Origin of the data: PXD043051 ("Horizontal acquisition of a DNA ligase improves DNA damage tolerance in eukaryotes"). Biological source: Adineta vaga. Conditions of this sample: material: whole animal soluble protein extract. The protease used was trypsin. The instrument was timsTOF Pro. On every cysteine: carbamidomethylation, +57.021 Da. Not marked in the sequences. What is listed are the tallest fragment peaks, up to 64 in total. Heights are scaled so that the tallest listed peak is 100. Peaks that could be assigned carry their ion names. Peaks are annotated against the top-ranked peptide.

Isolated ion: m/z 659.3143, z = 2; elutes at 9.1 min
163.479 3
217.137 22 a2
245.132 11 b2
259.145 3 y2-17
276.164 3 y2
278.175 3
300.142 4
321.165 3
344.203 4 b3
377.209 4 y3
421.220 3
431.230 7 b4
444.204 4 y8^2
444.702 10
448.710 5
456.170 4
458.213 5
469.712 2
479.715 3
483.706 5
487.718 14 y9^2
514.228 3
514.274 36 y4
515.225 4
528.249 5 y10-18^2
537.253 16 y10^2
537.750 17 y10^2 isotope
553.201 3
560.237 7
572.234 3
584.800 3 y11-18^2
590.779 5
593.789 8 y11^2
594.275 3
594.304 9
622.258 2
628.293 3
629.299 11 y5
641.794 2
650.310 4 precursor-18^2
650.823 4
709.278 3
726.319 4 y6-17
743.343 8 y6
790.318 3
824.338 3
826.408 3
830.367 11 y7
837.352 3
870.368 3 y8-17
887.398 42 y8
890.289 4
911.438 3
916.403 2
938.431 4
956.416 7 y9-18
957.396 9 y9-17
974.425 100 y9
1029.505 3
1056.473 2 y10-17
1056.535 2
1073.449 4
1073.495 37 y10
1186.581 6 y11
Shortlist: {"MLVSGSNDHTTR": 0.99}
PTMs: none
Formula: C52H88N18O20S
Bond coverage: 10 of 11
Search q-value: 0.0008
Cleavage: one end was not made by the enzyme
Order not shown by the fragments: T11-R12